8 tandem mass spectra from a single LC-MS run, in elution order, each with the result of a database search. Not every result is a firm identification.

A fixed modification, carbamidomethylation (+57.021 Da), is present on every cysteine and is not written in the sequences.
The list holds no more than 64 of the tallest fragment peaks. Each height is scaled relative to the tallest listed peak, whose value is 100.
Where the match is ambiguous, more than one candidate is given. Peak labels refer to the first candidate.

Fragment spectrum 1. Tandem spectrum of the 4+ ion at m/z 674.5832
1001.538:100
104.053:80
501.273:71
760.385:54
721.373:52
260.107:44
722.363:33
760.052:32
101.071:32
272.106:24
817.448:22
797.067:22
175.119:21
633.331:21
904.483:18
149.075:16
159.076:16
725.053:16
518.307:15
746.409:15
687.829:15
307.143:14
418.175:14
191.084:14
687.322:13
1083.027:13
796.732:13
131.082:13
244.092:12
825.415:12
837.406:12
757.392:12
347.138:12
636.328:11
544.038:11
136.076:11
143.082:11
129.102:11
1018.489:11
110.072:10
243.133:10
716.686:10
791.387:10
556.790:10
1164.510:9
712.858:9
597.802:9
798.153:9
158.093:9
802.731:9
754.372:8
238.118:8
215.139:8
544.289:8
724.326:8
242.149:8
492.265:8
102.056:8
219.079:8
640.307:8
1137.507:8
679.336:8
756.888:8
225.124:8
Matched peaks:
175.119,y1
518.307,y4
633.331,y5
746.409,y6
817.448,y7
904.483,y8
1001.538,y9
501.273,y9^2
721.373,y14^2
756.888,y15^2
825.415,y16^2
636.328,y19^3
679.336,y20^3
1083.027,y21^2
722.363,y21^3
760.052,y22^3
802.731,y23^3
159.076,b2
418.175,b4
158.093,y1-NH3
492.265,y9-H2O^2
556.790,y10-NH3^2
712.858,y14-NH3^2
272.106,b3-H2O
131.082,a2
191.084,internal SM-CO
215.139,internal LE-CO
219.079,internal SM
225.124,internal LE-H2O
242.149,internal QL
243.133,internal LE
244.092,internal DQ
260.107,internal MQ
347.138,internal SMQ
101.071,Q immonium
102.056,E immonium
104.053,M immonium
110.072,H immonium
757.392,y15^2 M+1
760.385,y22^3 M+1
Best candidate: ASMQLEETGVHAPGASQPSALDQSKR
Probability correct: 0.99
Source protein: Ankyrin repeat and SAM domain-containing protein 1A (ANKS1A, Q92625) | Organism: Homo sapiens | Neutral mass: 2694.304 Da

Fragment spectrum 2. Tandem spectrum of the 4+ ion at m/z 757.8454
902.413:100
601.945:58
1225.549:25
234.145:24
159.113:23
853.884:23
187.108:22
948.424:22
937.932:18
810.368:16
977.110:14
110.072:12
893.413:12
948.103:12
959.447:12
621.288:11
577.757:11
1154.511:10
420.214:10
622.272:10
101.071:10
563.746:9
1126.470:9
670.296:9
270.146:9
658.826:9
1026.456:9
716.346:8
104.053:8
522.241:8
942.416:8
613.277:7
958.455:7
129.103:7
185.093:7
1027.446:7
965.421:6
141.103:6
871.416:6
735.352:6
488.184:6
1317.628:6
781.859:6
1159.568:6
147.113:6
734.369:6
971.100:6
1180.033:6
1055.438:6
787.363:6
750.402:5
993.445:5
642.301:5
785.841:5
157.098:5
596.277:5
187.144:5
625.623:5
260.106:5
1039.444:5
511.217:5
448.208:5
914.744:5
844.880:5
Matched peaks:
147.113,y1
234.145,y2
420.214,y4
622.272,y6
735.352,y7
959.447,y9
1159.568,y11
1317.628,y13
716.346,y14^2
781.859,y15^2
810.368,y16^2
853.884,y17^2
902.413,y18^2
601.945,y18^3
937.932,y19^2
625.623,y19^3
1180.033,y23^2
977.110,y28^3
187.108,b2
670.296,b6
448.208,b8^2
1026.456,b9
1154.511,b10
577.757,b10^2
1225.549,b11
613.277,b11^2
129.103,y1-H2O
942.416,y9-NH3
844.880,y17-H2O^2
893.413,y18-H2O^2
993.445,y20-NH3^2
270.146,b3-H2O
159.113,a2
642.301,a6
157.098,internal PS-CO
185.093,internal PS
260.106,internal QM
101.071,Q immonium
104.053,M immonium
110.072,H immonium
Best candidate: VSTMNHPQMQAPSGMNGTSLSHLSN(+0.98)GESK
Probability correct: 0.70
Not ruled out: VSTMNHPQMQAPSGMN(+0.98)GTSLSHLSNGESK (prob. 0.25)
Source protein: Trinucleotide repeat-containing gene 6A protein (TNRC6A, Q8NDV7) | Organism: Homo sapiens | Neutral mass: 3027.352 Da

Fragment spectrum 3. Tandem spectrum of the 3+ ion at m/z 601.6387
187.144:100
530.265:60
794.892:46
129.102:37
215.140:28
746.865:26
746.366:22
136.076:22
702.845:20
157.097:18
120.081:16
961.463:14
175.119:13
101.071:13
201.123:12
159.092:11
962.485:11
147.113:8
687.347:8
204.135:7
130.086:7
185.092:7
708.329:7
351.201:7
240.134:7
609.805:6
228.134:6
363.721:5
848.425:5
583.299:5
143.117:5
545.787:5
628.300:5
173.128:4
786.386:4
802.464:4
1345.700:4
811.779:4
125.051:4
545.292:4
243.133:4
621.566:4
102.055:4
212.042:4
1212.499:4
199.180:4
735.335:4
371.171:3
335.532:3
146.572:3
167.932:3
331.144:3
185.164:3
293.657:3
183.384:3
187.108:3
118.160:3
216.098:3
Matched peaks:
147.113,y1
204.135,y2
351.201,y3
708.329,y6
961.463,y9
545.292,y10^2
609.805,y11^2
702.845,y12^2
746.366,y13^2
794.892,y14^2
530.265,y14^3
215.140,b2
129.102,y1-H2O
130.086,y1-NH3
187.108,y2-NH3
786.386,y14-NH3^2
187.144,a2
157.097,internal PS-CO
185.092,internal PS
371.171,internal PSW
102.055,E immonium
120.081,F immonium
159.092,W immonium
746.865,y13^2 M+1
Best candidate: TIPSWEKGPVNNEFGK
Probability correct: 0.99
Source protein: Zinc finger protein 184 (ZNF184, Q99676) | Organism: Homo sapiens | Neutral mass: 1801.894 Da

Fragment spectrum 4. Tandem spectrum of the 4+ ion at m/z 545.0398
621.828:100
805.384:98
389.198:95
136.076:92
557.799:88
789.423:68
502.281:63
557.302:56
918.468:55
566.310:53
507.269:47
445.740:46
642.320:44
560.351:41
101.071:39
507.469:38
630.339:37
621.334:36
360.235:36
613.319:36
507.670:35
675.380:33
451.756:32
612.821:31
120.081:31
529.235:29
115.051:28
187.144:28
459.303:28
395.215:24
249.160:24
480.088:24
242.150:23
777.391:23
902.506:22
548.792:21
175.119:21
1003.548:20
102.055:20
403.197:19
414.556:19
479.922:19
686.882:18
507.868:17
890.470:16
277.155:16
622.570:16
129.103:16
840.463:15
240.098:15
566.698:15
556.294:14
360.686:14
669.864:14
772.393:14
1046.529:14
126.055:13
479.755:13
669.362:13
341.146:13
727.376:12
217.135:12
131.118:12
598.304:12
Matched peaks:
360.235,y3
459.303,y4
560.351,y5
675.380,y6
789.423,y7
395.215,y7^2
902.506,y8
451.756,y8^2
1003.548,y9
502.281,y9^2
566.310,y10^2
630.339,y11^2
686.882,y12^2
115.051,b2
529.235,b5
642.320,b6
805.384,b7
403.197,b7^2
918.468,b8
1046.529,b9
129.103,y1-H2O
772.393,y7-NH3
557.302,y10-H2O^2
557.799,y10-NH3^2
621.334,y11-H2O^2
621.828,y11-NH3^2
777.391,a7
890.470,a8
242.150,internal LQ
249.160,internal LY-CO
277.155,internal LY
101.071,Q immonium
102.055,E immonium
136.076,Y immonium
Best candidate: GGEERLYLQQTLNDTVGRK
Probability correct: 0.99
Source protein: Hypoxia-inducible factor 1-alpha inhibitor (HIF1AN, Q9NWT6) | Organism: Homo sapiens | Neutral mass: 2176.130 Da

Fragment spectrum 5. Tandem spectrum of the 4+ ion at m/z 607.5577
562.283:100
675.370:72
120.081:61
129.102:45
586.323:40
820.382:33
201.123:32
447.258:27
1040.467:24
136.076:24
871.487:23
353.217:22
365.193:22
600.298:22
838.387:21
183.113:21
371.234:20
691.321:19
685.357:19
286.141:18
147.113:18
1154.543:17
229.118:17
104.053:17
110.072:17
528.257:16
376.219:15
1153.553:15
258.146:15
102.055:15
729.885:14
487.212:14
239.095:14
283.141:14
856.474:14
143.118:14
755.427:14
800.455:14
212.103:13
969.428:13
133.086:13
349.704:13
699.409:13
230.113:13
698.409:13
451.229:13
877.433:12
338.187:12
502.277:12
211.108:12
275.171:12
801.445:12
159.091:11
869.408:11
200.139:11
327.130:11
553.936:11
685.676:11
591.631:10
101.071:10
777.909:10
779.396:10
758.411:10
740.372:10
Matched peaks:
147.113,y1
275.171,y2
376.219,y3
447.258,y4
562.283,y5
675.370,y6
338.187,y6^2
365.193,b3
528.257,b4
691.321,b5
838.387,b6
969.428,b7
1040.467,b8
1153.553,b9
820.382,b13^2
129.102,y1-H2O
258.146,y2-NH3
211.108,b2-NH3
200.139,a2
201.123,internal ID-CO
212.103,internal TQ-H2O
229.118,internal ID
230.113,internal TQ
487.212,internal KNDE
101.071,Q immonium
102.055,E immonium
104.053,M immonium
110.072,H immonium
120.081,F immonium
136.076,Y immonium
Best candidate: NIHYYFMALKNDEIIDATQK
Probability correct: 0.99
Source protein: Histone-lysine N-methyltransferase SETD2 (SETD2, Q9BYW2) | Organism: Homo sapiens | Neutral mass: 2426.202 Da

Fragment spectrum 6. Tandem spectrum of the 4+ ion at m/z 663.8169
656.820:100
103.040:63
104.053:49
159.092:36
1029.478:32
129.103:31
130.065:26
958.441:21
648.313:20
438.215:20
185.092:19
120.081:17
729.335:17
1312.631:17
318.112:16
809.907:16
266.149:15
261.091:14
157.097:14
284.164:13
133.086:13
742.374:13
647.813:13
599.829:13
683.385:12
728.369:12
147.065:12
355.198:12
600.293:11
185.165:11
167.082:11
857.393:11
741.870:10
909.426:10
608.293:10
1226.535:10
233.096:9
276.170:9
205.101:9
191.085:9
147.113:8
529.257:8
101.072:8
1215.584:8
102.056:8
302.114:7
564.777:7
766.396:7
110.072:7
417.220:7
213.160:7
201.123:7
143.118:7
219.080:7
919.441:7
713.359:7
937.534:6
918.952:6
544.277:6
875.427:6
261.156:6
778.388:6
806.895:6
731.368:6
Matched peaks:
147.113,y1
529.257,y4
600.293,y5
729.335,y6
857.393,y7
958.441,y8
1029.478,y9
564.777,y10^2
1215.584,y11
608.293,y11^2
1312.631,y12
656.820,y12^2
438.215,y12^3
713.359,y13^2
741.870,y14^2
276.170,b2
778.388,b6
909.426,b7
1226.535,b10
129.103,y1-H2O
647.813,y12-H2O^2
157.097,internal PS-CO
167.082,internal PS-H2O
185.092,internal PS
191.085,internal SM-CO
219.080,internal SM
233.096,internal ME-CO
261.091,internal ME
318.112,internal MEG
355.198,internal GLPS
101.072,Q immonium
102.056,E immonium
104.053,M immonium
110.072,H immonium
120.081,F immonium
159.092,W immonium
648.313,y12-H2O^2 M+1
742.374,y14^2 M+1
Best candidate: FKQWTSMMEGLPSVATQEANMHK isolated at M+1
Probability correct: 0.90
Source protein: Trinucleotide repeat-containing gene 6B protein (TNRC6B, Q9UPQ9) | Organism: Homo sapiens | Neutral mass: 2651.238 Da (M+1 peak)

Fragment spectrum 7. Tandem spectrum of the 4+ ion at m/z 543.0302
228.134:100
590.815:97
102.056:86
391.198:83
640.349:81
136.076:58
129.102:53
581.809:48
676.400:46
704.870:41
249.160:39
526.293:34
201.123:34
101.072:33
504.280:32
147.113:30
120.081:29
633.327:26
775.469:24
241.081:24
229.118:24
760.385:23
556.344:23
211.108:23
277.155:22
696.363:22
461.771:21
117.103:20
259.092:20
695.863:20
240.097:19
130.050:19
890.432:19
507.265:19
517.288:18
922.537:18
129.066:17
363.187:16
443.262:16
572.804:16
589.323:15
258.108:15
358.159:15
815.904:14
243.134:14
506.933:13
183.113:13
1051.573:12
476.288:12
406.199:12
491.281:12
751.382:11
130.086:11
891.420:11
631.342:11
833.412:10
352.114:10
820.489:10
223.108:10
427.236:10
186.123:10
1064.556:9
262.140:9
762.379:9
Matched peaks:
147.113,y1
262.140,y2
363.187,y3
491.281,y4
676.400,y6
775.469,y7
922.537,y8
461.771,y8^2
1051.573,y9
526.293,y9^2
590.815,y10^2
640.349,y11^2
427.236,y11^3
704.870,y12^2
228.134,b2
391.198,b3
504.280,b4
633.327,b5
890.432,b7
129.102,y1-H2O
130.086,y1-NH3
517.288,y9-H2O^2
581.809,y10-H2O^2
631.342,y11-H2O^2
695.863,y12-H2O^2
696.363,y12-NH3^2
760.385,y13-NH3^2
211.108,b2-NH3
476.288,a4
186.123,internal GK
201.123,internal EV-CO
229.118,internal EV
240.097,internal EQ-H2O
241.081,internal EE-H2O
243.134,internal LE
249.160,internal YL-CO
258.108,internal EQ
259.092,internal EE
277.155,internal YL
358.159,internal EVE
406.199,internal YLE
101.072,Q immonium
102.056,E immonium
120.081,F immonium
136.076,Y immonium
Best candidate: VQYLEQEVEEFVGKKTDK
Probability correct: 0.90
Source protein: BAG family molecular chaperone regulator 4 (BAG4, O95429) | Organism: Homo sapiens | Neutral mass: 2168.092 Da

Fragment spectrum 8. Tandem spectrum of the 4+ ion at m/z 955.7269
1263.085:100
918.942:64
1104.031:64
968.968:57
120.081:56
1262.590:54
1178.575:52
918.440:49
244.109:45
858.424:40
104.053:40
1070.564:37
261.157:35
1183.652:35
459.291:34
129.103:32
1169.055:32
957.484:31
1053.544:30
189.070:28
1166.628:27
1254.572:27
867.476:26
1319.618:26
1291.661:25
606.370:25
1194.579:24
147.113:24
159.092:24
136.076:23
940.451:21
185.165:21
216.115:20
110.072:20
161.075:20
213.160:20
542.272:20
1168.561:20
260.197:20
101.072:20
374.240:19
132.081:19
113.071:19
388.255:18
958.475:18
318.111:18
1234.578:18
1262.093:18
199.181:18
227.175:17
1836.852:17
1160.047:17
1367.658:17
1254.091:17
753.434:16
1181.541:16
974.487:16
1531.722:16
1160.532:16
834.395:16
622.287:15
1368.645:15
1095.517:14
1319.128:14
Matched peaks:
147.113,y1
260.197,y2
388.255,y3
459.291,y4
606.370,y5
753.434,y6
867.476,y7
1367.658,y11
834.395,y13^2
918.440,y15^2
968.968,y16^2
1104.031,y19^2
1168.561,y20^2
1262.590,y22^2
1319.128,y23^2
244.109,b2
542.272,b5
957.484,b9
1070.564,b10
1183.652,b11
129.103,y1-H2O
1095.517,y19-NH3^2
1160.047,y20-NH3^2
940.451,b9-NH3
1053.544,b10-NH3
1166.628,b11-NH3
216.115,a2
161.075,internal GM-CO
189.070,internal GM
199.181,internal LL-CO
227.175,internal LL
318.111,internal GME
101.072,Q immonium
104.053,M immonium
110.072,H immonium
120.081,F immonium
136.076,Y immonium
159.092,W immonium
918.942,y15^2 M+1
1169.055,y20^2 M+1
1263.085,y22^2 M+1
1319.618,y23^2 M+1
Best candidate: GWGQLTSNLLLIGMEGNVTPAHYDEQQNFFAQIK
Probability correct: 0.99
Source protein: Hypoxia-inducible factor 1-alpha inhibitor (HIF1AN, Q9NWT6) | Organism: Homo sapiens | Neutral mass: 3818.878 Da

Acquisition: The sample was prepared from Homo sapiens. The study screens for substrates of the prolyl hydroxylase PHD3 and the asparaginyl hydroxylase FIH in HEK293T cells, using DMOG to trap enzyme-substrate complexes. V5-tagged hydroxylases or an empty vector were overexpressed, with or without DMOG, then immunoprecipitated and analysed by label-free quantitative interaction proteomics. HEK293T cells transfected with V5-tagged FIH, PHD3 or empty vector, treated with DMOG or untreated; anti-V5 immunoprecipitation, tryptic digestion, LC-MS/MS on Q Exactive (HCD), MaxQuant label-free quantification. Recorded for this sample: strain: HEK293T; medium: DMEM with 10% fetal calf serum and 2 mM glutamine; method: Q Exactive, HCD, label-free. Digestion of the proteins employed trypsin. Fragment ions were generated by HCD.